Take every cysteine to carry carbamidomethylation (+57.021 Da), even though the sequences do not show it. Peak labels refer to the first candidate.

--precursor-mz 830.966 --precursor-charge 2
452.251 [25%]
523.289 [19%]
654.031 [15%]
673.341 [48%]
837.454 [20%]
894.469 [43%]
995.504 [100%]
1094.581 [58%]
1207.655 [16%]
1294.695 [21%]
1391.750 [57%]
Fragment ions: 452.251: y4+; 523.289: y5+ +A; 837.454: y8+ +SNI; 894.469: y9+ +G; 995.504: y10+ +T; 1094.581: y11+ +V; 1207.655: y12+ +L; 1294.695: y13+ +S; 1391.750: y14+ +P
Peptide call: GVLPSLVTGSNIAGFTK - near certain, 99%
Elemental formula: C75H125N19O23
Explained intensity: 85%
Bond coverage: 9 of 16
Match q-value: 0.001

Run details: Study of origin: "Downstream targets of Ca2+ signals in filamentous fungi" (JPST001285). Conditions of this sample: organism: Aspergillus nidulans. Proteins were proteolysed with trypsin. Data were collected with HCD fragmentation on Q Exactive.